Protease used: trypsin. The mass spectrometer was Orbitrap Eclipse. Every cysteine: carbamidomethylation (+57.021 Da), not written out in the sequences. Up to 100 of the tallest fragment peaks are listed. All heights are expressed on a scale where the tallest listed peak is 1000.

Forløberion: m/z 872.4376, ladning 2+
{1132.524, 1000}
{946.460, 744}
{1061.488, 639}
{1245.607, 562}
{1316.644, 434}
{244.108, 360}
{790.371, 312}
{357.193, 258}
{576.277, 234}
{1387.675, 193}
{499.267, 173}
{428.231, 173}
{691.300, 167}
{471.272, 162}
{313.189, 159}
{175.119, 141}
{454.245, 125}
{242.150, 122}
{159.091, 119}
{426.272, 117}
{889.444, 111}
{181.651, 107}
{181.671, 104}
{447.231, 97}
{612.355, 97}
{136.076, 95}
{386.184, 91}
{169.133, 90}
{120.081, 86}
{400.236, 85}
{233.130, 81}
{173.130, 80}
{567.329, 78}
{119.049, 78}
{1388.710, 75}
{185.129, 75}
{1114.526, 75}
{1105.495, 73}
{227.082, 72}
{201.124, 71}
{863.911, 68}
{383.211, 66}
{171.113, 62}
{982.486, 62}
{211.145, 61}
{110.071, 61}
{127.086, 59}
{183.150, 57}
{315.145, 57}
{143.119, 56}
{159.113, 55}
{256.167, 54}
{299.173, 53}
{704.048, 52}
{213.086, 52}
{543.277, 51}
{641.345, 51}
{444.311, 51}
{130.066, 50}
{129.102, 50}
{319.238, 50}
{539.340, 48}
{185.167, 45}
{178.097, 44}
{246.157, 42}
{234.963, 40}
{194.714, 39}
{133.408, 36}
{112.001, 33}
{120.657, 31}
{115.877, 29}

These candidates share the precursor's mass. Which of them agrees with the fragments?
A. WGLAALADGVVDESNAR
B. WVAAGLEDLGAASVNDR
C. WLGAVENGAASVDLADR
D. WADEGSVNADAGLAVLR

(A)
Compare the matched b and y ions: 18 for A, 5 for B, 5 for C and 1 for D.

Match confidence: very high, 99%
Marked peaks: 143.12 (int(GL-CO)) | 159.09 (immonium W) | 171.11 (int(GL)) | 175.12 (y1) | 185.13 (int(LA)) | 242.15 (int(GLA)) | 244.11 (b2) | 246.16 (y2) | 256.17 (int(LAA)) | 313.19 (int(GLAA)) | 357.19 (b3) | 400.24 (a4) | 428.23 (b4) | 447.23 (y4) | 471.27 (a5) | 499.27 (b5) | 576.28 (y5) | 612.36 (b6) | 691.30 (y6) | 790.37 (y7) | 889.44 (y8) | 946.46 (y9) | 1061.49 (y10) | 1132.52 (y11) | 1245.61 (y12) | 1316.64 (y13) | 1387.68 (y14)